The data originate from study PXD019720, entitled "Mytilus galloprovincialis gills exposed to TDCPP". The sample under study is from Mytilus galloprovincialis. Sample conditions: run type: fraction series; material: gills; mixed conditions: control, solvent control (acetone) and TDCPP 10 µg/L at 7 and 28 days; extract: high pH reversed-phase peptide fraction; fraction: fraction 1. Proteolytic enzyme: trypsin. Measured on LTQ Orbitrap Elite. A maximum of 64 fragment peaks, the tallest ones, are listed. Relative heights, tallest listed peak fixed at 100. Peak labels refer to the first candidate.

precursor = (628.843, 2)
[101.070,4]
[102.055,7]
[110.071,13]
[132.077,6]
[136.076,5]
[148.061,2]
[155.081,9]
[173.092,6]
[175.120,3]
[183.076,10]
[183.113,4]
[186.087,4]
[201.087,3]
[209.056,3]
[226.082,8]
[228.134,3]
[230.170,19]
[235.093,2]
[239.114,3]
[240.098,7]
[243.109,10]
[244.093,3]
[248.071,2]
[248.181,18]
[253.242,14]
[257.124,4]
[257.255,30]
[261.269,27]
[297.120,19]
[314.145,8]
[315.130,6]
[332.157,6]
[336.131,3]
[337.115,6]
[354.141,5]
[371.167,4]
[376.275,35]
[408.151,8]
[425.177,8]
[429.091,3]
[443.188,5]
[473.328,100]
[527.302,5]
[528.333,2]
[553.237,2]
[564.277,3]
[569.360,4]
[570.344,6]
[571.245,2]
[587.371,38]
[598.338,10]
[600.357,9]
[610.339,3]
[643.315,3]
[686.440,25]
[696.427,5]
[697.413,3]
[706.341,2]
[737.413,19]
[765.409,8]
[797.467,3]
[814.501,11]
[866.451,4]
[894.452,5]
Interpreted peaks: 376.275 y1 +K(tmt); 473.328 y2 +P; 587.371 y3 +N; 686.440 y4 +V; 814.501 y5 +Q; 201.087 b2 +EA; 315.130 b3 +N; 443.188 b4 +Q; 571.245 b5 +Q; 569.360 y3-H2O; 570.344 y3-NH3; 797.467 y5-NH3; 183.076 b2-H2O; 297.120 b3-H2O; 425.177 b4-H2O; 553.237 b5-H2O; 102.055 a1; 173.092 a2; 186.087 internal AN; 228.134 internal QV; 243.109 internal NQ; 257.124 internal QQ; 314.145 internal ANQ; 371.167 internal NQQ; 101.070 immonium Q; 230.170 intact tag
Suggested sequence: EANQQVNPK(tmt)
Chance of being right: 99%
Mods: a TMT 6/10/11-plex tag on K9; Elemental formula: C50[13C]4H90N15[15N]O18; Intensity explained: 56%; Backbone bonds with an ion: 7 of 8; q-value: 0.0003; Stretches of unproven order: E1-A2